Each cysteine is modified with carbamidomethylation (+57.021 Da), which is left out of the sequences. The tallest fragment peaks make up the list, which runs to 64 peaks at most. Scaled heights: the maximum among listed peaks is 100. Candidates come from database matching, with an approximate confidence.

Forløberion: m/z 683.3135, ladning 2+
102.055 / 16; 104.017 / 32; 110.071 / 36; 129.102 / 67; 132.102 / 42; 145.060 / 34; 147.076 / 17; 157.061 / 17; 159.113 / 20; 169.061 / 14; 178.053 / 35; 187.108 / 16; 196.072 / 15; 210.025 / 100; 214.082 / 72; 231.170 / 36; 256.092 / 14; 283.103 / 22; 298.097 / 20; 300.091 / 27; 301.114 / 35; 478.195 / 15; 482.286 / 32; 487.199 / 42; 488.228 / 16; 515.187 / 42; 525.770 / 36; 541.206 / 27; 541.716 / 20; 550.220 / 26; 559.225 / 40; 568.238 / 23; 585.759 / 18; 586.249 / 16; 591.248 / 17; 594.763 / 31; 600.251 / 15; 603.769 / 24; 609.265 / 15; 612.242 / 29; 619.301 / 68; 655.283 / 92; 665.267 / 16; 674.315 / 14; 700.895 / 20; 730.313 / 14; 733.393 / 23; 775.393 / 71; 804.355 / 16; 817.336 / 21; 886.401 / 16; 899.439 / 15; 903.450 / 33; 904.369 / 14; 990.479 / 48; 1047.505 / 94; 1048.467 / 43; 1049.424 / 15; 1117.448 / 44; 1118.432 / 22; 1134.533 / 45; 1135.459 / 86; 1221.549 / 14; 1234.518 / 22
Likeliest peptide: GSSSGSQGREDSVL
Estimated confidence: 99%
PTMs: none | Molecular formula: C52H88N18O25 | Precursor error: -3.2 ppm | Bonds covered: 9 of 13 | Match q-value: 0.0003 | Source protein: Disks large homolog 4 (DLG4, P78352) | Residues: 508-521 | Protein's organism: Homo sapiens | Measured neutral mass: 1364.612 Da
Fragment assignments: 132.102 y1 | 231.170 y2 | 775.393 y7 | 903.450 y8 | 990.479 y9 | 1047.505 y10 | 1134.533 y11 | 145.060 b2 | 804.355 b9 | 1135.459 b12 | 568.238 b12 2+ | 1234.518 b13 | 214.082 b3-H2O | 301.114 b4-H2O | 1117.448 b12-H2O | 1118.432 b12-NH3 | 559.225 b12-H2O 2+ | 674.315 prec-H2O 2+ | 159.113 SV-CO internal | 187.108 SV internal | 102.055 E immonium

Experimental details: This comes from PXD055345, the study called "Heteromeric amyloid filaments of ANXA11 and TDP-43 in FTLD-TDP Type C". The sample under study is from Homo sapiens. The sample: material: prefrontal cortex, sarkosyl-insoluble filament extract; clinical group: FTLD-TDP type C; extract: sarkosyl-insoluble, chymotrypsin digest; fraction: 1. Digestion protease: chymotrypsin. MS2 spectra: HCD, acquired on Q Exactive Plus.